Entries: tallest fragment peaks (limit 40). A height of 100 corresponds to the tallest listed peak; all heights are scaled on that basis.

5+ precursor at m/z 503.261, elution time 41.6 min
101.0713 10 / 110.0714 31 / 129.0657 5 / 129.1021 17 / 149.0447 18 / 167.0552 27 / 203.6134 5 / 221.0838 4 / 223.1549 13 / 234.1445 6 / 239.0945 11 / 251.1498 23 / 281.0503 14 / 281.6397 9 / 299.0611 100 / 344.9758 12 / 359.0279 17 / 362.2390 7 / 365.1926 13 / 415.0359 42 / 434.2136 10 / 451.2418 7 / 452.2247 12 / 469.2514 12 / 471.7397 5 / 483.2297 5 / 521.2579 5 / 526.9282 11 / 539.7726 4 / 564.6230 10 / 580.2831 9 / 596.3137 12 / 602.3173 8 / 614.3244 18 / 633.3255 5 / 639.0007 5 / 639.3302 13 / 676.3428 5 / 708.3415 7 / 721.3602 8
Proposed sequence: HLGGSQQLLHNKQEGRDHDKSK
Confidence: 0.99
Could also be: n/a
Explained intensity: 43%
Cleavages seen: 12 of 21
Taxon: Homo sapiens
Measured neutral mass: 2511.269 Da
Order not shown by the fragments: H1-L2, N11-E14, G15-D17, H18-D19, S21-K22
Assigned peaks:
101.0713 Q immonium
110.0714 H immonium
129.1021 y1-H2O
223.1549 a2
234.1445 y2
251.1498 b2
281.6397 b6-H2O++
362.2390 y3
365.1926 b4
434.2136 b5-H2O
452.2247 b5
471.7397 y8++
526.9282 y13+++
564.6230 y14+++
580.2831 b6
596.3137 y5-H2O
602.3173 y15+++
614.3244 y5
708.3415 b7
721.3602 y12++

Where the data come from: Sample from Homo sapiens. Experimental condition: material: ejaculated spermatozoa. Digestion: trypsin. How were the ions fragmented? By HCD.